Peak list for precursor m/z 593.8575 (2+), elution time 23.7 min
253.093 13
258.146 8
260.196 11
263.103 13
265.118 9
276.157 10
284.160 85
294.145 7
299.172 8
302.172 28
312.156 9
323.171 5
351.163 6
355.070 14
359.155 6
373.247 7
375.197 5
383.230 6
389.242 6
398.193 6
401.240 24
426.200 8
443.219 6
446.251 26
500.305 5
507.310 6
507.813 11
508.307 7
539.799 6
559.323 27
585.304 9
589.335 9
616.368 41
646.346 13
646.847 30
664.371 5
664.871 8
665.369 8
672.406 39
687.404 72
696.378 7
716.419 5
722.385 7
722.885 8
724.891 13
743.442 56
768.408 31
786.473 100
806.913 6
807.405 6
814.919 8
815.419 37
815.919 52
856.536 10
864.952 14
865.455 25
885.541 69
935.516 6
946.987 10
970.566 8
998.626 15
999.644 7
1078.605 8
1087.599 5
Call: STIVVAGIGIEK [high, 99%]
Chemical formula: C53H95N13O17
Monoisotopic mass: 1185.6969 Da
Bonds covered: 7 of 11
Measured neutral mass: 1185.700 Da
Assigned peaks: y(2) +EK at 276.157; y(3) +I at 389.242; y(6) +GIG at 616.368; y(7) +A at 687.404; y(8) +V at 786.473; y(9) +V at 885.541; y(10) +I at 998.626; b(3) +STI at 302.172; b(4) +V at 401.240; b(5) +V at 500.305; y(2)-H2O at 258.146; b(3)-H2O at 284.160; b(4)-H2O at 383.230; a(4) at 373.247; int AGIG at 299.172
Another precursor seems to contribute: GSANLALLAEAR, 2+, precursor 593.34. Ions: y(3) at 375.197; y(5) at 559.323; y(6) at 672.406; y(7) at 743.442; y(9) at 970.566

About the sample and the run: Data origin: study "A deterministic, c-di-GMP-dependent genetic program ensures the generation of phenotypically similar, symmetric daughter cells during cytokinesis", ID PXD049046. This one is from Myxococcus xanthus. Sample conditions: material: cells; treatment: biotin 100 µM and cephalexin 35 µg/ml; time: 4 h; medium: 1% CTT liquid medium; extract: streptavidin enrichment of biotinylated proteins, on-bead tryptic digest. Peptides were produced with trypsin as the protease. MS/MS on Orbitrap Exploris 480, fragmentation by HCD.